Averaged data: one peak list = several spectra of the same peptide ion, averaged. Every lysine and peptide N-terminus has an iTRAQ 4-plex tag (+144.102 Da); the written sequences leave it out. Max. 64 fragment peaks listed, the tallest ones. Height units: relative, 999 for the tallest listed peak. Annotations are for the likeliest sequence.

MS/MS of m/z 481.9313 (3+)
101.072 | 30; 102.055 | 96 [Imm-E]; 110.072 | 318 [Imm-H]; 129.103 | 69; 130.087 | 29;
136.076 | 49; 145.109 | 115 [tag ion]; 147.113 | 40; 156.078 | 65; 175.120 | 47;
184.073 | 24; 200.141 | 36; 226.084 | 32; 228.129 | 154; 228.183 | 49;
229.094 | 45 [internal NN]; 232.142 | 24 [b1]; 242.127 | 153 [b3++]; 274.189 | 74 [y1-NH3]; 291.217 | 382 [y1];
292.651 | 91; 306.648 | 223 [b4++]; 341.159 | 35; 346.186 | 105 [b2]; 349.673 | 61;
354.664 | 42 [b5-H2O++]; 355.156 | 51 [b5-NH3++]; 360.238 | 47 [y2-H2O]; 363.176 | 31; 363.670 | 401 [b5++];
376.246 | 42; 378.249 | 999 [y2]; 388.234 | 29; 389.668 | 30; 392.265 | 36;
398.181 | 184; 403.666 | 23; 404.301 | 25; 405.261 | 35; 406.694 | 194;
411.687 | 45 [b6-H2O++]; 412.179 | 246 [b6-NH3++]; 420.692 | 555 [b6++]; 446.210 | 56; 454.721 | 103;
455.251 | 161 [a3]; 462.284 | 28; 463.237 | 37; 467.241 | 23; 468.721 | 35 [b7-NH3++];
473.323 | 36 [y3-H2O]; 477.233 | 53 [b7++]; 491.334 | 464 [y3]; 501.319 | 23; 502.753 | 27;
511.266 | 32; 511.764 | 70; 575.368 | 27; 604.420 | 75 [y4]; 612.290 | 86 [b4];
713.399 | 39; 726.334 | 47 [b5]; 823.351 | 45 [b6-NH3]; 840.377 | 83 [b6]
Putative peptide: SNHENNLISK - 0.99
Modified residues: only the fixed ones
Elemental formula: C55[13C]6H102N18[15N]2O20
Monoisotopic mass: 1442.7721 Da
Backbone bonds with an ion: 9 of 9

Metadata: The material is from Plasmodium falciparum. The experiment used HCD for fragmentation.